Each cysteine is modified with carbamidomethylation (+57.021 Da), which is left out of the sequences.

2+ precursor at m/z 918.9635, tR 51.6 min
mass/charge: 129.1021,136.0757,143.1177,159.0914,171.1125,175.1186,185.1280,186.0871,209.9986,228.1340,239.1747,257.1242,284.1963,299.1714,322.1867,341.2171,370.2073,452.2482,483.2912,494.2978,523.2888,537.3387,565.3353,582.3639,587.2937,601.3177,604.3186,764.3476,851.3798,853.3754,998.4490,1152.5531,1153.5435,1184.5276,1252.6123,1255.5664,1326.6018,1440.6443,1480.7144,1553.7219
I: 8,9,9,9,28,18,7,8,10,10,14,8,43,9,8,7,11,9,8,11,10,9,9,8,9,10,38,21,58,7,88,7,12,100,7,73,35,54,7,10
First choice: VALLNAAWFSCPNAFR [99%]
Mods: only the fixed ones | Calculated mass: 1835.9141 Da | Explained intensity: 85% | Bonds covered: 12 of 15 | Protein match: Nudix-type motif 9 isoform a family protein (TGGT1_247220, S7V1E9) | Location: 223-238 | Taxon: Toxoplasma gondii | Observed mass: 1835.912 Da | Order taken from the database: V1-A2, P12-A14
Fragment annotation:
mz,ion
143.12,a2
159.09,imm(W)
171.11,b2
175.12,y1
185.13,internal AL
186.09,internal NA
228.13,internal LN
257.12,internal NAA
284.20,b3
299.17,internal LNA
322.19,y2
341.22,internal LLN
370.21,internal LNAA
494.30,b5-17
565.34,b6-17
582.36,b6
587.29,y5-17
604.32,y5
764.35,y6
851.38,y7
998.45,y8
1184.53,y9
1255.57,y10
1326.60,y11
1440.64,y12
1553.72,y13

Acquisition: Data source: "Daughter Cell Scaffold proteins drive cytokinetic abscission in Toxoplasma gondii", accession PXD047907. The sample is from Toxoplasma gondii GT1. Tachyzoite lysates immunoprecipitated with anti-HA (Protein A beads); inputs urea/trypsin digested, IPs digested with iST kit (Trypsin/LysC); nanoLC C18 90 min gradient on Q Exactive HF, DDA top20 HCD. The sample: material: tachyzoites. Proteins were subjected to digestion with trypsin.